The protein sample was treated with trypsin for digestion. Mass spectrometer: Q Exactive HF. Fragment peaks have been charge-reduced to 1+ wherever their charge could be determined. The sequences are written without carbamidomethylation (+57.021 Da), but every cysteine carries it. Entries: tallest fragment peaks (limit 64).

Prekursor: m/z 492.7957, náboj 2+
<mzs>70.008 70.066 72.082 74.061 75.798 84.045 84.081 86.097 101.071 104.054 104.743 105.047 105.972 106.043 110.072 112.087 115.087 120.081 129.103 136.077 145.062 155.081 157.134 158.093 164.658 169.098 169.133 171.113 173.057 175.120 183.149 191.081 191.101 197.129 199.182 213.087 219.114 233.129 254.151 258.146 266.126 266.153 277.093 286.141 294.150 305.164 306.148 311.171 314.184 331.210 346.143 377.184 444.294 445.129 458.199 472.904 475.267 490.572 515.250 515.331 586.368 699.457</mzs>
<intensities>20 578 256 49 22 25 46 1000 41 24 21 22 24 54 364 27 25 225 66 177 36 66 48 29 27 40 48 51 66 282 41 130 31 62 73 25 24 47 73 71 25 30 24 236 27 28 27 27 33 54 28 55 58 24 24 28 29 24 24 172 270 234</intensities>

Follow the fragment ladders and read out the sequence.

A neutral mass of 983.577 Da follows from the precursor at m/z 492.7957 with charge 2+.

y-ion ladder, read starting at the C-terminus, from H2O plus a proton (19.018):
y1 175.120: +156.102 = R
y? 331.210: +156.090 = a gap consistent with R, or G + V
y? 444.294: +113.084 = L/I
y? 515.331: +71.037 = A
y? 586.368: +71.037 = A
y? 699.457: +113.089 = L/I
Step from the final y ion to the whole peptide (MH+): 285.13 = a gap consistent with E + R

From a start of one proton (1.007), the b ions read from the N-terminal end:
b2 173.057: +172.050 = a gap consistent with D + G
b3 286.141: +113.084 = L/I

Combined: [172.050]LLAAL[156.090]R. These steps give only the mass of each gap. Each L may be isoleucine.

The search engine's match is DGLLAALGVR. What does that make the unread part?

- DG: calculated 172.048, observed 172.050
- GV: calculated 156.090, observed 156.090
Its calculated mass is 983.576 Da, and the precursor gives 983.577.

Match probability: 0.99
Fragment ions: Imm-V (72.082) | Imm-L/I (86.097) | Imm-R-NH3 (112.087) | a2 (145.062) | y1-NH3 (158.093) | GL internal (171.113) | b2 (173.057) | y1 (175.120) | a3 (258.146) | b3 (286.141) | y3-NH3 (314.184) | y3 (331.210) | y4 (444.294) | y5 (515.331) | y6 (586.368) | y7 (699.457)